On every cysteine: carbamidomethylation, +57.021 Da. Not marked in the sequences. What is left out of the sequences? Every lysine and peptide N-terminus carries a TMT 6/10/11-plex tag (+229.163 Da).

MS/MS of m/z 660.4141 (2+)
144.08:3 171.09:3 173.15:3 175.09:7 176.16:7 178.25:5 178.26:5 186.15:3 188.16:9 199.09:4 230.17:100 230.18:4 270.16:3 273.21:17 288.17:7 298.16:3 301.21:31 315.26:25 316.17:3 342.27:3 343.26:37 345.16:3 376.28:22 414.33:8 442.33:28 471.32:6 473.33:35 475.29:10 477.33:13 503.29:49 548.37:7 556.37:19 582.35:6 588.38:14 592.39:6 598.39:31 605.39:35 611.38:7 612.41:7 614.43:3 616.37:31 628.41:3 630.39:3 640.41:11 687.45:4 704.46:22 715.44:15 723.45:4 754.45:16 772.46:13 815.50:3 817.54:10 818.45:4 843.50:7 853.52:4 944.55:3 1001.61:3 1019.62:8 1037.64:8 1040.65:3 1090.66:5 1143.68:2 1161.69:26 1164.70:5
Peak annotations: 376.28 (y1 +K); 477.33 (y2 +T); 548.37 (y3 +A); 605.39 (y4 +G); 704.46 (y5 +V); 817.54 (y6 +L); 1019.62 (y7 +W(+15.99)); 301.21 (b1 +A); 503.29 (b2 +W(+15.99)); 616.37 (b3 +L); 715.44 (b4 +V); 772.46 (b5 +G); 843.50 (b6 +A); 944.55 (b7 +T); 1001.61 (y7-18); 754.45 (b5-18); 273.21 (a1); 475.29 (a2); 588.38 (a3); 687.45 (a4); 815.50 (a6); 288.17 (int(W(+15.99)L-28)); 316.17 (int(W(+15.99)L)); 230.17 (cleaved tag)
Best hit: AW(+15.99)LVGATK, 0.90
Elemental formula: C56[13C]8H104N12[15N]2O15; Calculated mass: 1318.8015 Da; Error: +9.2 ppm; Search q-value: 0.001; Protein match: Pyridoxamine 5'-phosphate oxidase-related FMN-binding (Dhaf_0013, B8FXX7); Taxon: Desulfitobacterium hafniense; Stretches of unproven order: none

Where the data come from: Source organism: Desulfitobacterium hafniense DCB-2. Conditions of this sample: strain: DCB-2; material: cells; extract: OFF-Gel peptide fraction; fraction: 12. Enzyme used for proteolysis: trypsin. Peptides were fragmented with HCD and the spectra were recorded on Orbitrap Fusion Lumos.